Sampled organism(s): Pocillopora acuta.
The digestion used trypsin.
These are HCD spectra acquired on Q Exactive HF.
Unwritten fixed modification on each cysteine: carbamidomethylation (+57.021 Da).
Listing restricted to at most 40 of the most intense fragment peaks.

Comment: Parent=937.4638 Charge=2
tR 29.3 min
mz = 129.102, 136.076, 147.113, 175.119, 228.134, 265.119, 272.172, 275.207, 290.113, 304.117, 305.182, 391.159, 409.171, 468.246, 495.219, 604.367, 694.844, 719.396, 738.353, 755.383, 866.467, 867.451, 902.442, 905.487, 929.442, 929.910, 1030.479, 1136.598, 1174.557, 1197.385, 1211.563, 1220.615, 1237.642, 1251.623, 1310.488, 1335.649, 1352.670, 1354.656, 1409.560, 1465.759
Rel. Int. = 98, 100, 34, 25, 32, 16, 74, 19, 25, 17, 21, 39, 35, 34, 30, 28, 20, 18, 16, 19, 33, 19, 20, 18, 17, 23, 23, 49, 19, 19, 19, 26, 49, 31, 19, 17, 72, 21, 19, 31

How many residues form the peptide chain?
Number of residues: 17.

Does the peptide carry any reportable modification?
No, nothing to report.

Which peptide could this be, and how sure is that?
GSYTLDTGNVFDTEVKK [confident]

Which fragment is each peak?
y1 147.113, y2 275.207, y5 604.367, y6 719.396, y7 866.467, y10 1136.598, y11 1237.642, y12 1352.670, y13 1465.759, b4 409.171, y1-H2O 129.102, y11-NH3 1220.615, y12-NH3 1335.649, b3-H2O 290.113, b4-H2O 391.159, int. YT 265.119, Y immonium 136.076

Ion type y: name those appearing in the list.
y1, y2, y5, y6, y7, y10, y11, y12 and y13.

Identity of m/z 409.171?
The peak at m/z 409.171 is the ion b4, which here means the first 4 residues (GSYT), charge 1+.

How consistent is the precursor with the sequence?
The mass error is +1.3 ppm, as the calculated m/z is 937.4625.